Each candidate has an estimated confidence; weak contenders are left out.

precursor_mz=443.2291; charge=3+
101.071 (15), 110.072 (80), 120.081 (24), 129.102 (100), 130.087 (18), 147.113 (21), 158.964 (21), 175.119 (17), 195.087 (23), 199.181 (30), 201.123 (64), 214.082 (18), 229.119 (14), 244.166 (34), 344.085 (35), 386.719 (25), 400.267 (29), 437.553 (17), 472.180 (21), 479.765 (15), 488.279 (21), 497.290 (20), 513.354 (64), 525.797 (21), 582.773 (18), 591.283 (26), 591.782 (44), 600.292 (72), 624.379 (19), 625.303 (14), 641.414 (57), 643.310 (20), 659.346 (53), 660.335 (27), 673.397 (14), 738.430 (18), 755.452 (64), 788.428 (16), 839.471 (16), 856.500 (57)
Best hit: KC[Methylthio]GHTNQLRPK
Match probability: 0.99
PTMs: methylthio (MMTS) blocking on C2 | Calculated mass: 1326.6649 Da | Bonds covered: 9 of 10 | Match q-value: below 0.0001 | Organism: Saccharomyces cerevisiae
Interpreted peaks: 129.10 (y_1-H2O) | 110.07 (imm. H) | 600.29 (y_10^2) | 755.45 (y_6) | 513.35 (y_4) | 641.41 (y_5) | 856.50 (y_7) | 591.78 (y_10-NH3^2) | 344.09 (internal-C[Methylthio]GH) | 244.17 (y_2) | 400.27 (y_3) | 591.28 (b_10^2) | 195.09 (internal-GH) | 488.28 (y_8-H2O^2) | 472.18 (b_4) | 525.80 (y_9^2) | 147.11 (y_1) | 624.38 (y_5-NH3) | 738.43 (y_6-NH3) | 130.09 (y_1-NH3) | 582.77 (b_10-NH3^2) | 437.55 (parent-NH3^3) | 839.47 (y_7-NH3) | 101.07 (imm. Q)

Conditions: Organism(s): Saccharomyces cerevisiae. Conditions of this sample: material: whole cell lysate, affinity pulldown eluate; medium: YPD; time: mid-exponential phase. The proteins were cleaved with trypsin. Instrument | Q Exactive.